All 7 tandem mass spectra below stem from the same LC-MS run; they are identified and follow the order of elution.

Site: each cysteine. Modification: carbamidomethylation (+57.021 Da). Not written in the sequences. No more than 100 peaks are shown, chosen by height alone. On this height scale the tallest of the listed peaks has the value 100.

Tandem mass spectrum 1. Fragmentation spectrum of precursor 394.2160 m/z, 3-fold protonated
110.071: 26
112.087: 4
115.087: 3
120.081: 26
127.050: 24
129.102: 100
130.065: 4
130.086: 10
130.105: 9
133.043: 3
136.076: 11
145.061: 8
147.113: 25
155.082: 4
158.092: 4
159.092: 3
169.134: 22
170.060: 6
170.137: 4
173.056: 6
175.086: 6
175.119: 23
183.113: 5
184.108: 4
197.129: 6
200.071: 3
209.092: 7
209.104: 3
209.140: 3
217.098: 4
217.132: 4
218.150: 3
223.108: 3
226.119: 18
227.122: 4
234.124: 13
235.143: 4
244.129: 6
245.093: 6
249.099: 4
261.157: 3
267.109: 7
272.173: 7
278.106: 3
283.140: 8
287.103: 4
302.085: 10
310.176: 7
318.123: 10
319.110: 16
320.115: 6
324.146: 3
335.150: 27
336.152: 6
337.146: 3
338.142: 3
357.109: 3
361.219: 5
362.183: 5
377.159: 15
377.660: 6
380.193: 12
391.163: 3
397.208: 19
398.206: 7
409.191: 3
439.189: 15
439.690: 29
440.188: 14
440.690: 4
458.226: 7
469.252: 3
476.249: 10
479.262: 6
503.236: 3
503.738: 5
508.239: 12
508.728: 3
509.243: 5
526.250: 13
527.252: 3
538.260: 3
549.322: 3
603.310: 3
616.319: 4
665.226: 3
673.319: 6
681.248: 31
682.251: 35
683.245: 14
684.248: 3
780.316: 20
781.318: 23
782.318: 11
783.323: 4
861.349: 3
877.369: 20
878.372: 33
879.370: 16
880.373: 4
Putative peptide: EHLVQVQEAK (good, 90%)
PTMs: none
Molecular formula: C51H85N15O17
Matched intensity: 21%
Bonds covered: 5 of 9
Assignments: 110.071 H immonium; 129.102 y1-H2O; 130.086 y1-NH3; 130.105 y1-H2O M+1; 147.113 y1; 218.150 y2; 249.099 b2-H2O; 267.109 b2; 362.183 b3-H2O; 380.193 b3; 458.226 y4-NH3; 479.262 b4

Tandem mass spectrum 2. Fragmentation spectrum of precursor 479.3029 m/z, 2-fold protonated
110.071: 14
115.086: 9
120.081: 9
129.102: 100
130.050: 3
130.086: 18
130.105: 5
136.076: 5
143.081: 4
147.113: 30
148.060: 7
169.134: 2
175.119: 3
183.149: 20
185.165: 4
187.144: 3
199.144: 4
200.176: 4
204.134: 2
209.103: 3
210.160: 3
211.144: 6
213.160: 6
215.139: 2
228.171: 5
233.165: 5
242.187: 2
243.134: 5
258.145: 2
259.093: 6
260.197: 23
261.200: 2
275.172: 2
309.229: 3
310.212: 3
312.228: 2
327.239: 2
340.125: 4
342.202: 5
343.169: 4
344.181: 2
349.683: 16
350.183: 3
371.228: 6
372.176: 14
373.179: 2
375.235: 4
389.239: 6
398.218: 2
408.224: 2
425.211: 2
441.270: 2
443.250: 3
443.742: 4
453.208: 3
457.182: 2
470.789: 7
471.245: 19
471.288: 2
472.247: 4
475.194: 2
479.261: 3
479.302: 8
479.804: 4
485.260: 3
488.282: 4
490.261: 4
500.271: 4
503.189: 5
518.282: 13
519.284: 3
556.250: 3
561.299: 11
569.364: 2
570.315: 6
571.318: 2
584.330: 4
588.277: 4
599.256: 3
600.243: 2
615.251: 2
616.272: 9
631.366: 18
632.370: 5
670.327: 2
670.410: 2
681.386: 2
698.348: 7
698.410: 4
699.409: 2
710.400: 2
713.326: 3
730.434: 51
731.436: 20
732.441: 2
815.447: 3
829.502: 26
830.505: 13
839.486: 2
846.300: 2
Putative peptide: KVVIEEIK (firm, 99%)
PTMs: none
Molecular formula: C44H80N10O13
Matched intensity: 64%
Bonds covered: 7 of 7
Assignments: 129.102 y1-H2O; 130.086 y1-NH3; 130.105 y1-H2O M+1; 147.113 y1; 200.176 a2; 210.160 b2-H2O; 211.144 b2-NH3; 228.171 b2; 242.187 y2-H2O; 260.197 y2; 261.200 y2 M+1; 309.229 b3-H2O; 310.212 b3-NH3; 312.228 VVI internal; 327.239 b3; 342.202 VIE internal; 371.228 y3-H2O; 372.176 IEE internal; 373.179 IEE internal M+1; 389.239 y3; 441.270 VVIE internal; 470.789 p-NH3²⁺; 471.245 VIEE internal; 471.288 p-NH3²⁺ M+1; 472.247 VIEE internal M+1; 479.302 p²⁺; 479.804 p²⁺ M+1; 485.260 IEEI internal; 500.271 y4-H2O; 518.282 y4; 519.284 y4 M+1; 569.364 b5; 631.366 y5; 632.370 y5 M+1; 670.410 a6; 681.386 b6-NH3; 698.410 b6; 699.409 b6 M+1; 730.434 y6; 731.436 y6 M+1; 732.441 y6 M+2; 829.502 y7; 830.505 y7 M+1

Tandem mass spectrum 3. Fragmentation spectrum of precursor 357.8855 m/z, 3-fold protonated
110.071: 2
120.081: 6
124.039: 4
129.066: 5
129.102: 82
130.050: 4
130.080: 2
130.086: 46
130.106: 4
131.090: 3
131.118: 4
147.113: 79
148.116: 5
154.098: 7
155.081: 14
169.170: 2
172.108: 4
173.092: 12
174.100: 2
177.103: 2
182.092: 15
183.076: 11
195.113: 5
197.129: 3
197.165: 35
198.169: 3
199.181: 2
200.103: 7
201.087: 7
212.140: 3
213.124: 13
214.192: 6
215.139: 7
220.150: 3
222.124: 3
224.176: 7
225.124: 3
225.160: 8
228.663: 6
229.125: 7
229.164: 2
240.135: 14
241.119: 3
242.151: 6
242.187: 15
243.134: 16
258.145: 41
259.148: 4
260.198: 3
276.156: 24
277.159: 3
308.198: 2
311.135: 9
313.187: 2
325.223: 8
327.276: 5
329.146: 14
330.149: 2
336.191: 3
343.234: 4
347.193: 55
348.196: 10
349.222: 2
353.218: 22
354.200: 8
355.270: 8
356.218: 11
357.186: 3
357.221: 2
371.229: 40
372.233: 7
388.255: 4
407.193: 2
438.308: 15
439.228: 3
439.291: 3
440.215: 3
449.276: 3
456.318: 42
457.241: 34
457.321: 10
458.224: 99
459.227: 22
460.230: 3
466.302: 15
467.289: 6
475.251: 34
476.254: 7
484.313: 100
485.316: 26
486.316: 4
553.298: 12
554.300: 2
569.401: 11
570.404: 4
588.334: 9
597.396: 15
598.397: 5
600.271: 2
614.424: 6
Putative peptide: KLEILQAEK (firm, 99%)
PTMs: none
Molecular formula: C48H86N12O15
Matched intensity: 80%
Bonds covered: 7 of 8
Assignments: 129.102 y1-H2O; 130.086 y1-NH3; 131.090 y1-NH3 M+1; 147.113 y1; 148.116 y1 M+1; 172.108 QA-CO internal; 173.092 AE-CO internal; 174.100 y3²⁺; 183.076 AE-H2O internal; 200.103 QA internal; 201.087 AE internal; 214.192 a2; 215.139 LE-CO internal; 224.176 b2-H2O; 225.124 LE-H2O internal; 225.160 b2-NH3; 229.125 y4-H2O²⁺; 242.151 LQ internal; 242.187 b2; 243.134 LE internal; 258.145 y2-H2O; 259.148 y2-H2O M+1; 276.156 y2; 277.159 y2 M+1; 311.135 QAE-H2O internal; 313.187 LQA internal; 329.146 QAE internal; 330.149 QAE internal M+1; 343.234 a3; 347.193 y3; 348.196 y3 M+1; 353.218 b3-H2O; 354.200 b3-NH3; 356.218 LEI internal; 357.221 LEI internal M+1; 371.229 b3; 372.233 b3 M+1; 456.318 a4; 457.241 y4-H2O; 457.321 a4 M+1; 458.224 y4-NH3; 459.227 y4-NH3 M+1; 460.230 y4-NH3 M+2; 466.302 b4-H2O; 467.289 b4-NH3; 475.251 y4; 476.254 y4 M+1; 484.313 b4; 485.316 b4 M+1; 486.316 b4 M+2; 569.401 a5; 570.404 a5 M+1; 588.334 y5; 597.396 b5; 598.397 b5 M+1

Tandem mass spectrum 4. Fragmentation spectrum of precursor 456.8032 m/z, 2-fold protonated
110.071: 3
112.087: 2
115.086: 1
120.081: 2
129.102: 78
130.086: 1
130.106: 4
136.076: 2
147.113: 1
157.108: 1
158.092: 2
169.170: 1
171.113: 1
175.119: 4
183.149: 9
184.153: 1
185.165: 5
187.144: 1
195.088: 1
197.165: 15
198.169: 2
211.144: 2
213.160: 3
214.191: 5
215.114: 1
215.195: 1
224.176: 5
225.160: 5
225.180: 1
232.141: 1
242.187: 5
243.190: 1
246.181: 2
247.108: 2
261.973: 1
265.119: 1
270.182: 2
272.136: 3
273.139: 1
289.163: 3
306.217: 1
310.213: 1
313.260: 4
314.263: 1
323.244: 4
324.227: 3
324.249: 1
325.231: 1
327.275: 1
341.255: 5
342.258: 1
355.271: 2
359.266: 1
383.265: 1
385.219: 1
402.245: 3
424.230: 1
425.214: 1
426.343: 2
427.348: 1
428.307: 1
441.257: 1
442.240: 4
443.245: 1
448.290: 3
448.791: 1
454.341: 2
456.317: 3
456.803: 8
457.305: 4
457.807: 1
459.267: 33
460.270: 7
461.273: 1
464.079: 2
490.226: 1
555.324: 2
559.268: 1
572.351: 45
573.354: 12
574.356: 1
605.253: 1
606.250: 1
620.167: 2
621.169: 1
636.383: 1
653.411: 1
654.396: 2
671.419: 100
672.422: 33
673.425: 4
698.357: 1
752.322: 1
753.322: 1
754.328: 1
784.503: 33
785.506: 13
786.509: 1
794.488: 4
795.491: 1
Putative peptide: KIVIGLGGR (firm, 99%)
PTMs: none
Molecular formula: C41H77N13O10
Matched intensity: 71%
Bonds covered: 8 of 8
Assignments: 112.087 R-NH3 immonium; 157.108 y1-H2O; 158.092 y1-NH3; 171.113 IG internal; 175.119 y1; 185.165 IV-CO internal; 213.160 IV internal; 214.191 a2; 215.114 y2-NH3; 215.195 a2 M+1; 224.176 b2-H2O; 225.160 b2-NH3; 225.180 b2-H2O M+1; 232.141 y2; 242.187 b2; 243.190 b2 M+1; 270.182 VIG internal; 272.136 y3-NH3; 273.139 y3-NH3 M+1; 289.163 y3; 313.260 a3; 314.263 a3 M+1; 323.244 b3-H2O; 324.227 b3-NH3; 324.249 b3-H2O M+1; 325.231 b3-NH3 M+1; 341.255 b3; 342.258 b3 M+1; 383.265 IVIG internal; 385.219 y4-NH3; 402.245 y4; 426.343 a4; 427.348 a4 M+1; 442.240 y5-NH3; 443.245 y5-NH3 M+1; 448.290 p-NH3²⁺; 448.791 p-NH3²⁺ M+1; 454.341 b4; 456.803 p²⁺; 457.305 p²⁺ M+1; 457.807 p²⁺ M+2; 459.267 y5; 460.270 y5 M+1; 461.273 y5 M+2; 555.324 y6-NH3; 572.351 y6; 573.354 y6 M+1; 574.356 y6 M+2; 654.396 y7-NH3; 671.419 y7; 672.422 y7 M+1; 673.425 y7 M+2; 784.503 y8; 785.506 y8 M+1; 786.509 y8 M+2

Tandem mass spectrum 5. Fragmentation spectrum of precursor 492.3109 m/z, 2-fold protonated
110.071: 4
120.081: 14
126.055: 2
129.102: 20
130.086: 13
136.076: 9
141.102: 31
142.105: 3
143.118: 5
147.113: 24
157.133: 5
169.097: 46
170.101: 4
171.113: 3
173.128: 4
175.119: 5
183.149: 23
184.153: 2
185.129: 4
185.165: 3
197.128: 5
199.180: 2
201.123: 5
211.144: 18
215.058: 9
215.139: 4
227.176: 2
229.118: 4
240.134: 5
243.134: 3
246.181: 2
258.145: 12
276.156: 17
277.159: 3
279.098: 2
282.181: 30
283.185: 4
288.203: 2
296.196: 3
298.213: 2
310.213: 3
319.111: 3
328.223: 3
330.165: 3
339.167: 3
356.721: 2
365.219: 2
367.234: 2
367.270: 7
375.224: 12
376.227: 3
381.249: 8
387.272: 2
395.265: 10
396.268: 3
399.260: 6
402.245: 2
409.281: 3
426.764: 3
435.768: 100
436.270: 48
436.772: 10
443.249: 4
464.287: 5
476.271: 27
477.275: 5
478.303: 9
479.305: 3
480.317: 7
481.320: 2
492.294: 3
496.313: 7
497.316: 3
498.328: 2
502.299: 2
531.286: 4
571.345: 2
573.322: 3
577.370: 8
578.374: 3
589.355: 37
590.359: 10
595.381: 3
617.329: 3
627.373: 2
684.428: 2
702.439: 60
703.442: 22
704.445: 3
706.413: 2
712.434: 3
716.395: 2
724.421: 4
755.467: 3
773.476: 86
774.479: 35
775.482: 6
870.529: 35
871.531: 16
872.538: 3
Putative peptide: LPALLTVEK (firm, 99%)
PTMs: none
Molecular formula: C46H82N10O13
Matched intensity: 84%
Bonds covered: 8 of 8
Assignments: 129.102 y1-H2O; 130.086 y1-NH3; 141.102 PA-CO internal; 142.105 PA-CO internal M+1; 147.113 y1; 157.133 AL-CO internal; 169.097 PA internal; 170.101 PA internal M+1; 173.128 TV-CO internal; 183.149 a2; 184.153 a2 M+1; 185.129 AL internal; 197.128 LT-H2O internal; 199.180 LL-CO internal; 201.123 TV internal; 211.144 b2; 215.139 LT internal; 227.176 LL internal; 229.118 VE internal; 258.145 y2-H2O; 276.156 y2; 277.159 y2 M+1; 282.181 b3; 283.185 b3 M+1; 298.213 ALL internal; 310.213 LLT-H2O internal; 328.223 LLT internal; 330.165 TVE internal; 367.270 a4; 375.224 y3; 376.227 y3 M+1; 395.265 b4; 396.268 b4 M+1; 399.260 ALLT internal; 426.764 y8-H2O²⁺; 435.768 y8²⁺; 436.270 y8²⁺ M+1; 436.772 y8²⁺ M+2; 443.249 LTVE internal; 476.271 y4; 477.275 y4 M+1; 496.313 PALLT internal; 497.316 PALLT internal M+1; 571.345 y5-H2O; 589.355 y5; 590.359 y5 M+1; 595.381 PALLTV internal; 684.428 y6-H2O; 702.439 y6; 703.442 y6 M+1; 704.445 y6 M+2; 755.467 y7-H2O; 773.476 y7; 774.479 y7 M+1; 775.482 y7 M+2; 870.529 y8; 871.531 y8 M+1; 872.538 y8 M+2

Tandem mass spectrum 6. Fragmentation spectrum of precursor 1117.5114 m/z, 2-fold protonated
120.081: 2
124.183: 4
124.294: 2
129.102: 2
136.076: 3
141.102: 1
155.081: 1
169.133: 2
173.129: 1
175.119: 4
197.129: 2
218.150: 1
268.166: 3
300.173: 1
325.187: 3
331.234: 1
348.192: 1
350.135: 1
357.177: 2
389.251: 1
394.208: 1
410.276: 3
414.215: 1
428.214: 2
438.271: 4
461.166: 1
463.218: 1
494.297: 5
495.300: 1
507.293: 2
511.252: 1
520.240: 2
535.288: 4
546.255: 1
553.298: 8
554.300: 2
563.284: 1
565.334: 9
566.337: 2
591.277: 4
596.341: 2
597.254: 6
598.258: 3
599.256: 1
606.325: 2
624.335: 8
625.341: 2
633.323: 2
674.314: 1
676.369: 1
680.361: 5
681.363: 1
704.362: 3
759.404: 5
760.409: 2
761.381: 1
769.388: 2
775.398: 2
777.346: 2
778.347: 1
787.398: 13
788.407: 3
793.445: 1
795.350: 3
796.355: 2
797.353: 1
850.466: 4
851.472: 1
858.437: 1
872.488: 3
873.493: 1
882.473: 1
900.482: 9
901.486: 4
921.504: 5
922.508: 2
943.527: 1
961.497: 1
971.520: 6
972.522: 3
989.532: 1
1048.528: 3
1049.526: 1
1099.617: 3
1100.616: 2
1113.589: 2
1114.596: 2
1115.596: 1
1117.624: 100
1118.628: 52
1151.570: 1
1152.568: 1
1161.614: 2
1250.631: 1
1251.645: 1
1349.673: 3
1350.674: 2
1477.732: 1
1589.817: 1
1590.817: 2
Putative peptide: EAYDMFQGMISSIQEDTIR (good, 90%)
PTMs: none
Molecular formula: C95H148N24O34S2
Matched intensity: 7%
Bonds covered: 9 of 18
Assignments: 120.081 F immonium; 136.076 Y immonium; 175.119 y1; 389.251 y3; 461.166 b4-H2O; 633.323 y5; 761.381 y6; 961.497 y8; 1048.528 y9; 1049.526 y9 M+1; 1161.614 y10; 1349.673 y12; 1350.674 y12 M+1; 1477.732 y13

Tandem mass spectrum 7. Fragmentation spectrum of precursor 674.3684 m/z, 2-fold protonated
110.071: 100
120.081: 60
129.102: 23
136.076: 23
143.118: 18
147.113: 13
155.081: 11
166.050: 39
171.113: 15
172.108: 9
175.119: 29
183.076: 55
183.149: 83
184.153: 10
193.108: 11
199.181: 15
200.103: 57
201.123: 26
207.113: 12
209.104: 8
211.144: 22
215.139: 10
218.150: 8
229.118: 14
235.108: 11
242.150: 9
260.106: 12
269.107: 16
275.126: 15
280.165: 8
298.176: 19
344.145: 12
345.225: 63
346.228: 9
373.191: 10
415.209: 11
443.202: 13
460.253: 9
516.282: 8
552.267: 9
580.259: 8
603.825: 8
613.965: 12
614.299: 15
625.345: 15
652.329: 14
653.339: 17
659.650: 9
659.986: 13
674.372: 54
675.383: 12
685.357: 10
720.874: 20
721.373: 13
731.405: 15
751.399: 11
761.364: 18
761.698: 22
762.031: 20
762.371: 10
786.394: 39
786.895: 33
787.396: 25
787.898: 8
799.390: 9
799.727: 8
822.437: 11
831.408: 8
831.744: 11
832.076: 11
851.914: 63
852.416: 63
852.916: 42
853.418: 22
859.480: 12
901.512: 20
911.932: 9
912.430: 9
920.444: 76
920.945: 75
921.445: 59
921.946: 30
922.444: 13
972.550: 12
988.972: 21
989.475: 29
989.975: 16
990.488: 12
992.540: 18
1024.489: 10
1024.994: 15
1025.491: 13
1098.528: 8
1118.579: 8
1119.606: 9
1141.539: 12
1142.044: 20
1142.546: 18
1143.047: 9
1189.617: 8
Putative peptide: DIFAGITDIIGGR (good, 90%)
PTMs: none
Molecular formula: C60H98N16O19
Matched intensity: 11%
Bonds covered: 5 of 12
Assignments: 120.081 F immonium; 175.119 y1; 201.123 a2; 229.118 b2; 674.372 p²⁺; 731.405 y7; 901.512 y9; 972.550 y10
Further peaks fit a co-eluting peptide: VCIVTGAASGIGLAVAEAFSK/3 at m/z 674.36, with 147.113 y1; 260.106 b2; 373.191 b3; 652.329 y6; 751.399 y7; 822.437 y8; 992.540 y10

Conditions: The digestion used trypsin. MS instrument: Orbitrap Exploris 480 | fragmentation: HCD.